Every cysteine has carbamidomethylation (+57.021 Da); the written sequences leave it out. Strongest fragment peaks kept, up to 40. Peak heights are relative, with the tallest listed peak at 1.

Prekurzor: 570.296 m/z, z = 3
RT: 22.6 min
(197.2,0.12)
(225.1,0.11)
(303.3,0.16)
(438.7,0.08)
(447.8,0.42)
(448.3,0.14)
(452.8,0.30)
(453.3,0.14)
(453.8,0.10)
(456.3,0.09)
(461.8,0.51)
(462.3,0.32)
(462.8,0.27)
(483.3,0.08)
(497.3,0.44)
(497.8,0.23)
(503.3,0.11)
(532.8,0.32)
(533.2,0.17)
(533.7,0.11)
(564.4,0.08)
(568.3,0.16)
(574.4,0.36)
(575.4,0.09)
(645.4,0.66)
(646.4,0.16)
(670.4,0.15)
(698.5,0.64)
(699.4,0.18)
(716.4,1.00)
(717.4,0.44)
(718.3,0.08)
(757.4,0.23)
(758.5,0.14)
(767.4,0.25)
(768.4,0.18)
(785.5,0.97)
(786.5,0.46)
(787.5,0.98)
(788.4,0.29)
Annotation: 303.3: y3+ +AGR, 503.3: y5+ +AE, 574.4: y6+ +A, 645.4: y7+ +A, 716.4: y8+ +A, 787.5: y9+ +A, 456.3: b4+, 698.5: b6+ +LE, 785.5: b7+ +S, 461.8: b8++ +H, 497.3: b9++ +A, 532.8: b10++ +A, 568.3: b11++ +A, 767.4: b7-H2O+, 452.8: b8-H2O++, 564.4: parent-H2O+++, 575.4: y6+ iso1, 646.4: y7+ iso1, 699.4: b6+ iso1, 717.4: y8+ iso1, 786.5: b7+ iso1, 788.4: y9+ iso1
Peptide candidates:
- RAEVLESHAAAAAEAGR (secure, 99%)
Share of listed intensity explained: 74%; Source protein: Uncharacterized protein (CHLRE_09g410300v5, A0A2K3DFK4); Organism: Chlamydomonas reinhardtii; Neutral mass: 1707.866 Da; Residues whose order the peaks leave open: R1-V4, L5-E6, A13-E14, A15-R17

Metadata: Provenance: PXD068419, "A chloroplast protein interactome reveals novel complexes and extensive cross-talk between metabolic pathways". Sample origin: Chlamydomonas reinhardtii. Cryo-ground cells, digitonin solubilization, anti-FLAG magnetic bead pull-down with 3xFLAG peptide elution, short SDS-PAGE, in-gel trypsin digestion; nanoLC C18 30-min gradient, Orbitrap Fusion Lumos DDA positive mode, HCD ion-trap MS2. Conditions of this sample: material: cells; genotype: expressing Venus-3xFLAG-tagged chloroplast protein; treatment: anti-FLAG affinity purification; medium: TP medium, air bubbling, 150 umol photons m-2 s-1 light; extract: FLAG pull-down eluate, in-gel tryptic digest. Protease: trypsin. Instrument for these spectra: Orbitrap Fusion Lumos. Fragment tolerance: 0.5 m/z.